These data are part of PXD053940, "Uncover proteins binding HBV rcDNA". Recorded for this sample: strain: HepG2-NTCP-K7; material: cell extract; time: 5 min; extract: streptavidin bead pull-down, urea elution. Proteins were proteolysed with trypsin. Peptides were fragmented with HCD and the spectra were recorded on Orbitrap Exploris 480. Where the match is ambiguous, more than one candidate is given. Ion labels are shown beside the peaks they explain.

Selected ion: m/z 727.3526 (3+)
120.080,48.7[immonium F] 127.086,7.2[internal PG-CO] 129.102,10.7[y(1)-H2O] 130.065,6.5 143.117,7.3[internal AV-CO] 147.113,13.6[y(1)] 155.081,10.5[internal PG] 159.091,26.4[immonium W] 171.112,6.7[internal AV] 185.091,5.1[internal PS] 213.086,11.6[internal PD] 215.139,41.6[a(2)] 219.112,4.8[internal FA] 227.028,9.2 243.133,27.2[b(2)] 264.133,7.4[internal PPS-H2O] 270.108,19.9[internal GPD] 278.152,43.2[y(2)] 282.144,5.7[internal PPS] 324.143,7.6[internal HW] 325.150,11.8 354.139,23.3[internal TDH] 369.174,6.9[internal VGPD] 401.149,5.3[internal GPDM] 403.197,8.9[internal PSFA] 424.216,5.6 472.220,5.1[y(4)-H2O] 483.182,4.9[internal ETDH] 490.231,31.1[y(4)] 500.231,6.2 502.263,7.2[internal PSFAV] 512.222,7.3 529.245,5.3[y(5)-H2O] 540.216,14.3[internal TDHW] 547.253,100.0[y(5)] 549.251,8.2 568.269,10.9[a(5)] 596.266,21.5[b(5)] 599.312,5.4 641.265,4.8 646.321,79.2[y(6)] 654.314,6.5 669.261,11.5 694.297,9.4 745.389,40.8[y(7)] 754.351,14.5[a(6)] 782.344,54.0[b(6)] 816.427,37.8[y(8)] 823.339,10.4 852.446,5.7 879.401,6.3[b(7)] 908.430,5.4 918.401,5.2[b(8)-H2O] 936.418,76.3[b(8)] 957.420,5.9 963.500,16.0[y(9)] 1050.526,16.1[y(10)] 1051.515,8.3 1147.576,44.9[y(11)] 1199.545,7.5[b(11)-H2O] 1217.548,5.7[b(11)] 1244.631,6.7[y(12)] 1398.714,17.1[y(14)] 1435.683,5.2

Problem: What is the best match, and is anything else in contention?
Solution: IETDHWPGPPSFAVVGPDMK 99%

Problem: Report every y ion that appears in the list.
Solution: y1, y2, y4, y5, y6, y7, y8, y9, y10, y11, y12 and y14.

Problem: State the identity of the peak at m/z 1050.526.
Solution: The signal at m/z 1050.526 corresponds to y(10), namely the last 10 residues (SFAVVGPDMK), charge 1+.